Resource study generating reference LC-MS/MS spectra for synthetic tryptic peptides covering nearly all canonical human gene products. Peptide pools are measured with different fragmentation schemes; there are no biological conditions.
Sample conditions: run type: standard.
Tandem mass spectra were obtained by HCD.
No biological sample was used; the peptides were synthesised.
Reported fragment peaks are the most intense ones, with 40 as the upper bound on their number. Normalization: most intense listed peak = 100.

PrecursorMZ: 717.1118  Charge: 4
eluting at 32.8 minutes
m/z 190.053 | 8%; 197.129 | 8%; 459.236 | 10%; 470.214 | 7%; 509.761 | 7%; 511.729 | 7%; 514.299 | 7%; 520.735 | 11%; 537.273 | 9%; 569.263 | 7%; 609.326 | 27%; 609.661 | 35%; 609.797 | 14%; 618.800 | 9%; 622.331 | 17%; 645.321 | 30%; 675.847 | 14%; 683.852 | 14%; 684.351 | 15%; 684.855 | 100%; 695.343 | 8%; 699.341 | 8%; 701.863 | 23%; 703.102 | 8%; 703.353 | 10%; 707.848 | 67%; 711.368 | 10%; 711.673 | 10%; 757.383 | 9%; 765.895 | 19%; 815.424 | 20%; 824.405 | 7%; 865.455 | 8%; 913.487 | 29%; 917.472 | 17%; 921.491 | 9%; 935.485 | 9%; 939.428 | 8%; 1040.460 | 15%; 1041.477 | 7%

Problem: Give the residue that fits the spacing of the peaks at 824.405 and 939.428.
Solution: Taking the difference yields 115.023, in agreement with aspartate (D), residue mass 115.027.

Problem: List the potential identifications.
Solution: QLHSASAEDTPVVQLAAETPTAESKER
Confidence: 99%

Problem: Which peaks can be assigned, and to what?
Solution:
mz,ion
197.129,int. PV
459.236,y8^2
470.214,b9^2
509.761,y9^2
511.729,b10-H2O^2
520.735,b10^2
537.273,b5
569.263,b11^2
609.326,y17^3
609.661,y17^3+i
609.797,y11^2
618.800,b12^2
645.321,y12^2
695.343,b7
701.863,y13^2
757.383,y14-NH3^2
765.895,y14^2
815.424,y15^2
824.405,b8
913.487,y17^2
917.472,y8
939.428,b9
1040.460,b10

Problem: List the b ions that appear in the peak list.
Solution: b5, b7, b8, b9, b10, b11 and b12.